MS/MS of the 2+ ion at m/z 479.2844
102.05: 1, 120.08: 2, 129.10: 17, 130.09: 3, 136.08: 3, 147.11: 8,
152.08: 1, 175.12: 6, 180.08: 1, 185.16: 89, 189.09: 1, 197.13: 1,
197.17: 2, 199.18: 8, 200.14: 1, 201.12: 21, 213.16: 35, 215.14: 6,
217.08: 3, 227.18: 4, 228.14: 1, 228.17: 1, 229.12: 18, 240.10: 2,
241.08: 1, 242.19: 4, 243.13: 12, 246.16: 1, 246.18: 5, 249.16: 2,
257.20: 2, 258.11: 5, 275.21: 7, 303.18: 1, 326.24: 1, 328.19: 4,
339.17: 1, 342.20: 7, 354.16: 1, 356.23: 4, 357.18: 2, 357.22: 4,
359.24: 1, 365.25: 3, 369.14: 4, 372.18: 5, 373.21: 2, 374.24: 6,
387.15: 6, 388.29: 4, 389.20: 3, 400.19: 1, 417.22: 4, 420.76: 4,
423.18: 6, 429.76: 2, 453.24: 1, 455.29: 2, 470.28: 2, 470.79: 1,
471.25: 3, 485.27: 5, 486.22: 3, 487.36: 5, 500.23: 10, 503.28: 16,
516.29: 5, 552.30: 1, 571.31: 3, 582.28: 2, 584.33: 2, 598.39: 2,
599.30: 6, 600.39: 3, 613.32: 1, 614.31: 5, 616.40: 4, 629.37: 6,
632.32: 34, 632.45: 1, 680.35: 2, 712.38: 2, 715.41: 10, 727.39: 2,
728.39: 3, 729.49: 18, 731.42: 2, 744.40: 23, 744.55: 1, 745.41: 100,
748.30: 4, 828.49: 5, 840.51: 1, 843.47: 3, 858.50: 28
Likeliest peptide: VLLEEQVK, 99%
Mods: none
Molecular formula: C43H76N10O14
Monoisotopic mass: 956.5542 Da
Mass error: -0.0 ppm
Share of listed intensity explained: 65%
Backbone bonds with an ion: 7 of 7
Explained peaks:
147.11,y1
246.18,y2
374.24,y3
503.28,y4
632.32,y5
745.41,y6
373.21,y6(2+)
858.50,y7
213.16,b2
326.24,b3
455.29,b4
584.33,b5
129.10,y1-H2O
130.09,y1-NH3
228.17,y2-H2O
356.23,y3-H2O
485.27,y4-H2O
614.31,y5-H2O
728.39,y6-NH3
185.16,a2
470.28,p-H2O(2+)
199.18,int. LL-CO
200.14,int. QV-CO
215.14,int. LE-CO
227.18,int. LL
228.14,int. QV
240.10,int. EQ-H2O
243.13,int. LE
258.11,int. EQ
339.17,int. EQV-H2O
354.16,int. LEE-H2O
357.18,int. EQV
369.14,int. EEQ-H2O
372.18,int. LEE
387.15,int. EEQ
486.22,int. EEQV
500.23,int. LEEQ
102.05,imm. E

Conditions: Conditions of this sample: run type: standard. Fragmentation type: HCD. Sample: chemically synthesised peptides.